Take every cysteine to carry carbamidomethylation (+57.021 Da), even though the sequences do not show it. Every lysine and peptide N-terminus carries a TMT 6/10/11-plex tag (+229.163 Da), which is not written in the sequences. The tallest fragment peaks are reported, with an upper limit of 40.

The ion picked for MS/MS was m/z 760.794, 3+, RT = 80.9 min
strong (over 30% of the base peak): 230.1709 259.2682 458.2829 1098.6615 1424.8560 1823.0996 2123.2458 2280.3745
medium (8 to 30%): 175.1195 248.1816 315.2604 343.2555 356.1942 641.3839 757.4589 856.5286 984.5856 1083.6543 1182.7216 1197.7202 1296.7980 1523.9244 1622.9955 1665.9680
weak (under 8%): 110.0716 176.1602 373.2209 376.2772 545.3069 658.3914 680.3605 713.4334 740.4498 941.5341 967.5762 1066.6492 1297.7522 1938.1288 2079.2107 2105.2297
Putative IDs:
- IDPAKDVVQVVITAPTR	99%
Modifications: only the fixed ones
Share of listed intensity explained: 67%
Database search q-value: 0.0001
Protein match: DEAD-box ATP-dependent RNA helicase CshB (cshB, P54475)
Explained peaks: y(1)+ = 175.1195, tag ion = 230.1709, a(1)+ = 315.2604, b(1)+ = 343.2555, y(3)-NH3+ = 356.1942, y(3)+ = 373.2209, b(2)+ = 458.2829, y(5)+ = 545.3069, int DPAK = 641.3839, y(6)+ = 658.3914, int PAKDV = 740.4498, y(7)+ = 757.4589, y(8)+ = 856.5286, y(9)+ = 984.5856, y(10)+ = 1083.6543, b(6)+ = 1098.6615, y(11)+ = 1182.7216, b(7)+ = 1197.7202, b(8)+ = 1296.7980, y(12)+ = 1297.7522, b(9)+ = 1424.8560, b(10)+ = 1523.9244, b(11)+ = 1622.9955, y(15)+ = 1823.0996, y(16)+ = 1938.1288, p+ = 2280.3745

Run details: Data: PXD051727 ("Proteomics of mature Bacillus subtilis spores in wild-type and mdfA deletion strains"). Source organism: Bacillus subtilis PY79. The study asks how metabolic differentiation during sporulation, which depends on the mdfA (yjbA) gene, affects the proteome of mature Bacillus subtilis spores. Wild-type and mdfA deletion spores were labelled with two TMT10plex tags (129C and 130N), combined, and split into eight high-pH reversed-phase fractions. Sample conditions: strain: PY79; material: mature spores; extract: high pH reversed-phase peptide fraction; fraction: 6. Proteins were proteolysed with trypsin. Acquisition was done on Orbitrap Fusion.